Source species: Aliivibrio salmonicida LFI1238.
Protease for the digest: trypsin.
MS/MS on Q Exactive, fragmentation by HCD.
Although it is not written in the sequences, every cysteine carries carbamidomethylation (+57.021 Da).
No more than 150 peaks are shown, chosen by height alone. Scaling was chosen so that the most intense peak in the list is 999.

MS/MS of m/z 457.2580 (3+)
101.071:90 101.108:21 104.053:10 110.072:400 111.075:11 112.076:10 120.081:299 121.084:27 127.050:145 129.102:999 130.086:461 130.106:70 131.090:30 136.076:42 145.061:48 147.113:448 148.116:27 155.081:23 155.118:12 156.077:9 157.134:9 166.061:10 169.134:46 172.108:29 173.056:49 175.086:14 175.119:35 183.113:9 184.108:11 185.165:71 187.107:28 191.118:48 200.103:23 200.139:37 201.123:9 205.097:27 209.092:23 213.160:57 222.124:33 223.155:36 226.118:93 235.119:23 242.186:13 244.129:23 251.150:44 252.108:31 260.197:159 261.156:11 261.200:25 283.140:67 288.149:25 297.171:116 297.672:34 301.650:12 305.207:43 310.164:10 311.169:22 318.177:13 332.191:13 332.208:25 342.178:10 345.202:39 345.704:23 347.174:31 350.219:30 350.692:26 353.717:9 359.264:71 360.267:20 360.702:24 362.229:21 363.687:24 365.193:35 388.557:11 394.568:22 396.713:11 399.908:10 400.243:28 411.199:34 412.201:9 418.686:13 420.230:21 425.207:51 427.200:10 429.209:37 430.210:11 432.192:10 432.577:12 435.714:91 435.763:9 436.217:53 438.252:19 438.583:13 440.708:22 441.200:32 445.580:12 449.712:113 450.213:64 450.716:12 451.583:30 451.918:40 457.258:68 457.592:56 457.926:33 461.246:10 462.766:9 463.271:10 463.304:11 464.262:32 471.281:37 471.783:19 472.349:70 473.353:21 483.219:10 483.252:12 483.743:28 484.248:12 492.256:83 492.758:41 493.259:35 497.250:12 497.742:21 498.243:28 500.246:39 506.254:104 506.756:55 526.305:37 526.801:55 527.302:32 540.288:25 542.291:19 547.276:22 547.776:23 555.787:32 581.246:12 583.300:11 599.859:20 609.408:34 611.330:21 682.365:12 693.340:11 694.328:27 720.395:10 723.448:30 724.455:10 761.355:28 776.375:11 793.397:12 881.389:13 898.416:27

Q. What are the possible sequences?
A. GDKQAFNHLVIK (almost certain, 99%)

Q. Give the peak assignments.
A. 101.071 (imm(Q)) | 101.108 (imm(K)) | 110.072 (imm(H)) | 111.075 (imm(H) M+1) | 120.081 (imm(F)) | 121.084 (imm(F) M+1) | 129.102 (y1-H2O) | 130.086 (y1-NH3) | 130.106 (y1-H2O M+1) | 131.090 (y1-NH3 M+1) | 145.061 (a2) | 147.113 (y1) | 148.116 (y1 M+1) | 172.108 (int QA-CO) | 173.056 (b2) | 185.165 (int LV-CO) | 200.103 (int QA) | 213.160 (int LV) | 223.155 (int HL-CO) | 242.186 (y2-H2O) | 244.129 (int DK) | 251.150 (int HL) | 252.108 (int NH) | 260.197 (y2) | 261.200 (y2 M+1) | 283.140 (b3-H2O) | 305.207 (y5++) | 350.219 (int HLV) | 353.717 (y6-NH3++) | 359.264 (y3) | 360.267 (y3 M+1) | 362.229 (y6++) | 365.193 (int NHL) | 399.908 (y10+++) | 411.199 (b4-H2O) | 412.201 (b4-H2O M+1) | 429.209 (b4) | 430.210 (b4 M+1) | 435.763 (y7++) | 438.252 (y11+++) | 438.583 (y11+++ M+1) | 440.708 (b8-H2O++) | 441.200 (b8-NH3++) | 449.712 (b8++) | 450.213 (b8++ M+1) | 450.716 (b8++ M+2) | 451.583 (precursor-NH3+++) | 451.918 (precursor-NH3+++ M+1) | 457.258 (precursor+++) | 457.592 (precursor+++ M+1) | 457.926 (precursor+++ M+2) | 462.766 (y8-NH3++) | 463.271 (y8-NH3++ M+1) | 463.304 (int HLVI) | 464.262 (int NHLV) | 471.281 (y8++) | 471.783 (y8++ M+1) | 472.349 (y4) | 473.353 (y4 M+1) | 483.219 (b5-NH3) | 497.250 (b9-H2O++) | 497.742 (b9-NH3++) | 500.246 (b5) | 506.254 (b9++) | 506.756 (b9++ M+1) | 526.801 (y9-NH3++) | 527.302 (y9-NH3++ M+1) | 547.276 (b10-NH3++) | 547.776 (b10-NH3++ M+1) | 555.787 (b10++) | 609.408 (y5) | 723.448 (y6) | 724.455 (y6 M+1) | 761.355 (b7) | 881.389 (b8-NH3) | 898.416 (b8)